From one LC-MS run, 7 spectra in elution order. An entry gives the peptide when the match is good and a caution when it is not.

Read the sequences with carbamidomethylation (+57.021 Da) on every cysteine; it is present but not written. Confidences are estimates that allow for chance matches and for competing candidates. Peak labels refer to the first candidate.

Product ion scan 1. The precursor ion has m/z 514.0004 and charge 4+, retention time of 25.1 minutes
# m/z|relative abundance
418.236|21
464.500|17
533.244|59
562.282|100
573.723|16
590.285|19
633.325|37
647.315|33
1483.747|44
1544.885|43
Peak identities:
y(4)+: 418.236
y(6)+ +GS: 562.282
y(7)+ +A: 633.325
b(5)+: 590.285
b(9)++: 533.244
Leading candidate: LEFEAHHNSINQAGSDGVK
P(correct): 0.90
Mods: none
Intensity explained: 61%

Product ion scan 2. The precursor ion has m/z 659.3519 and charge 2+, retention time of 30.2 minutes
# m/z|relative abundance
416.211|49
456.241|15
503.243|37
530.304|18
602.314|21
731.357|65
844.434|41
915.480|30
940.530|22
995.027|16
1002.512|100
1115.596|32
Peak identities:
y(4)+: 416.211
y(5)+ +S: 503.243
y(6)+ +V: 602.314
y(7)+ +E: 731.357
y(8)+ +I: 844.434
y(9)+ +A: 915.480
y(10)+ +S: 1002.512
y(11)+ +I: 1115.596
b(5)-H2O+: 456.241
Leading candidate: TTISAIEVSPDGK
P(correct): 0.99
Mods: none
Intensity explained: 87%

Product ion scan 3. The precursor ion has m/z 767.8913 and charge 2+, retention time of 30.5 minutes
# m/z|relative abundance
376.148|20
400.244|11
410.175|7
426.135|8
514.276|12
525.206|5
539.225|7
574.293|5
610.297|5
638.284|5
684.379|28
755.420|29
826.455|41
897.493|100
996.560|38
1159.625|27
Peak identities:
y(4)+: 514.276
y(6)+ +GI: 684.379
y(7)+ +A: 755.420
y(8)+ +A: 826.455
y(9)+ +A: 897.493
y(10)+ +V: 996.560
y(11)+ +Y: 1159.625
b(3)+ +LDM[Oxidation]: 376.148
b(4)+ +Y: 539.225
b(5)+ +V: 638.284
b(5)-CH4SO+: 574.293
internal M[Oxidation]YV: 410.175
internal DM[Oxidation]Y: 426.135
internal DM[Oxidation]YV: 525.206
Leading candidate: LDM[Oxidation]YVAAAGINPQR
P(correct): 0.99
Mods: oxidation on M3
Intensity explained: 95%

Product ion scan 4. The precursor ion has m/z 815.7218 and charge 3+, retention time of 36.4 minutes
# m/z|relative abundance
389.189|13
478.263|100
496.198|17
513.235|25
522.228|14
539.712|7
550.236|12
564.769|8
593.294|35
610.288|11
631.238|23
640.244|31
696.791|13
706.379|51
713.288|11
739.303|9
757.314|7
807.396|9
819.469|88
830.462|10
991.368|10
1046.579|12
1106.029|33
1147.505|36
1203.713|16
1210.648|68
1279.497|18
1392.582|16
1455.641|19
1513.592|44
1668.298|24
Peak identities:
y(4)+: 478.263
y(5)+ +D: 593.294
y(6)+ +L: 706.379
y(7)+ +L: 819.469
y(9)+ +NI: 1046.579
y(19)++: 1106.029
b(13)+: 1513.592
internal PEEGHY: 713.288
Leading candidate: FSPEEGHYYDSSNILLDPYAK
P(correct): 0.90
Mods: none
Intensity explained: 48%

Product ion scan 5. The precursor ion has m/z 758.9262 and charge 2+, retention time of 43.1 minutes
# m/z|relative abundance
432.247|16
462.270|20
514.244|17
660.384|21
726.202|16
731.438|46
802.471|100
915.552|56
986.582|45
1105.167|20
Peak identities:
y(6)+: 660.384
y(7)+ +A: 731.438
y(8)+ +A: 802.471
y(9)+ +I: 915.552
y(10)+ +A: 986.582
Leading candidate: VGINM[Oxidation]AIAAVVSDLK
P(correct): 0.90
Mods: oxidation on M5
Intensity explained: 75%

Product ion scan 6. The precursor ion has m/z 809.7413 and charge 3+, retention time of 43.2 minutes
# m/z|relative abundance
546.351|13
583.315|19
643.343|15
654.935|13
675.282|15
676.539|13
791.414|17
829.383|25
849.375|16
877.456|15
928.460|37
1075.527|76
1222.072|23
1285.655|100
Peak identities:
y(5)+: 583.315
y(7)+ +MD: 829.383
y(8)+ +V: 928.460
y(9)+ +F: 1075.527
y(11)+ +PL: 1285.655
y(11)++: 643.343
Leading candidate: AAGASWIQLDEPLFVMDLEGHK
P(correct): 0.60

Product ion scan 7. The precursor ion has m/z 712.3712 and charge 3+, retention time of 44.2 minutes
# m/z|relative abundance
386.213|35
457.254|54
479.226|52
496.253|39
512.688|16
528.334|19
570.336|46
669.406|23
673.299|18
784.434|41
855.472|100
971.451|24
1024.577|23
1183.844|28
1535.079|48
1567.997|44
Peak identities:
y(4)+: 386.213
y(5)+ +A: 457.254
y(6)+ +L: 570.336
y(7)+ +V: 669.406
y(8)+ +D: 784.434
y(9)+ +A: 855.472
b(6)+: 496.253
b(6)-NH3+: 479.226
Leading candidate: AGNPGVPTASEWIADVLAPGGR
P(correct): 0.90
Mods: none
Intensity explained: 64%

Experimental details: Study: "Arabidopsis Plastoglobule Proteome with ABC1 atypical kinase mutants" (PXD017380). This one is from Arabidopsis thaliana. Thylakoids pelleted from leaf homogenate; plastoglobules released by sonication and floated on sucrose, lyophilized; SDS-PAGE, lanes cut into 7 or 9 slices, in-gel trypsin digestion; label-free nano-LC-MS/MS on Q Exactive. Experimental condition: strain: Col-0; time: 2.5 weeks growth; medium: soil, 16 hour photoperiod. Enzyme: trypsin. The spectra were recorded on Q Exactive.